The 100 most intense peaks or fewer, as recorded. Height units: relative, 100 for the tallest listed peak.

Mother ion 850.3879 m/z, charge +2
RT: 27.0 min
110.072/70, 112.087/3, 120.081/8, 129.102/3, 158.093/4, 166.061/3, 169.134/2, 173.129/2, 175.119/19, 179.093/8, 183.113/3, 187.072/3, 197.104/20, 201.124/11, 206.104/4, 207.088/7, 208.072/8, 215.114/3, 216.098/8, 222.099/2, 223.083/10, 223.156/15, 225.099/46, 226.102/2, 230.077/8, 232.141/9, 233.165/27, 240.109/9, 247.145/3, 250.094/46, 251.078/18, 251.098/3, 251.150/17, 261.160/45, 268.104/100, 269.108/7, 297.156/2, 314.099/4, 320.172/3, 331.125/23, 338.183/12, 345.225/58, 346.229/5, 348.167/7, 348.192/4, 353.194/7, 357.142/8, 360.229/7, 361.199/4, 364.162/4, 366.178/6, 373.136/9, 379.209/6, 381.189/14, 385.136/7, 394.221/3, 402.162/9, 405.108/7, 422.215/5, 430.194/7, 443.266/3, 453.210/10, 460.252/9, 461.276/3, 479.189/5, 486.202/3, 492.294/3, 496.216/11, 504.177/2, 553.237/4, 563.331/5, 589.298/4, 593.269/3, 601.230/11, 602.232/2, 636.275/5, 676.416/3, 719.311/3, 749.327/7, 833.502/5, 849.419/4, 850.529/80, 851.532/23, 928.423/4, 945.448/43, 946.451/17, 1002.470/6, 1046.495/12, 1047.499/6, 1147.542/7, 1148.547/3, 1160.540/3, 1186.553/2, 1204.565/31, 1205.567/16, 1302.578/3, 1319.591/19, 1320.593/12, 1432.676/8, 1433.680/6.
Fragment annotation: 175.119 y1 +R; 232.141 y2 +G; 345.225 y3 +I; 460.252 y4 +D; 589.298 y5 +E; 749.327 y6 +C(cam); 945.448 y8 +PV; 1046.495 y9 +T; 1147.542 y10 +T; 1204.565 y11 +G; 1319.591 y12 +D; 1432.676 y13 +L; 268.104 b2 +(carb)-SH; 381.189 b3 +L; 496.216 b4 +D; 553.237 b5 +G; 158.093 y1-NH3; 215.114 y2-NH3; 928.423 y8-NH3; 1186.553 y11-H2O; 250.094 b2-H2O; 636.275 b6-H2O; 240.109 a2; 353.194 a3; 223.156 internal-HL-CO; 251.150 internal-HL; 366.178 internal-HLD; 405.108 internal-C(cam)ED; 486.202 internal-PVC(cam)E; 504.177 internal-VC(cam)ED; 601.230 internal-PVC(cam)ED; 110.072 immonium H; 112.087 immonium R-NH3; 251.098 b2-H2O M+1; 269.108 b2 M+1; 346.229 y3 M+1; 602.232 internal-PVC(cam)ED M+1; 946.451 y8 M+1; 1047.499 y9 M+1; 1148.547 y10 M+1; 1205.567 y11 M+1; 1320.593 y12 M+1; 1433.680 y13 M+1
Candidates, best first:
1. (carb)-SHLDGTTPVC(cam)EDIGR (high, 99%)
Formula: C68H110N22O27S
Calculated monoisotopic mass: 1698.7631 Da
Precursor mass error: -1.1 ppm
Matched intensity: 55%
Neutral mass: 1698.761 Da
Stretches of unproven order: S1-H2, P8-V9

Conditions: Species: Homo sapiens. The sample: clinical group: histologically normal; time: adult; material: monocytes; extract: basic reversed-phase peptide fractionation; method: basic reversed-phase fractionation, LTQ Orbitrap Velos; fraction: 13. Spectra were acquired by HCD fragmentation.